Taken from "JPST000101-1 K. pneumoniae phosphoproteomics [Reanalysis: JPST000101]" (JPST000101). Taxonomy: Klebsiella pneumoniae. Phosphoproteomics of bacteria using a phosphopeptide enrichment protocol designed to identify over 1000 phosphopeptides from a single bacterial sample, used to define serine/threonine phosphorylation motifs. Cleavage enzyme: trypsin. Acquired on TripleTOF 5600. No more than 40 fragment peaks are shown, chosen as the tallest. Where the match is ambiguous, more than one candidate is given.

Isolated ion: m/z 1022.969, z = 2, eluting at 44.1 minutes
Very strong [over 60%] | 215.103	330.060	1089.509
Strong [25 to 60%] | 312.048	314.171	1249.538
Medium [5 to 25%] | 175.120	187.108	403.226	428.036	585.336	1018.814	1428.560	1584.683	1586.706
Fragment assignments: 175.12 is y1+ +R, 403.23 is y3+ +VE, 1089.51 is y9+, 1249.54 is y10+ +C[+57.0215], 1584.68 is y13+ +PTH, 215.10 is b2+ +DV, 314.17 is b3+ +V, 187.11 is a2+
Proposed peptide: DVVFPTHC[+57.0215]PVC[+57.0215]QSDVER (confidence 0.90)
Bond coverage: 7 of 16
Protein: DNA ligase (ligA, A6TC47)
Taxon: Klebsiella pneumoniae
Precursor neutral mass: 2043.923 Da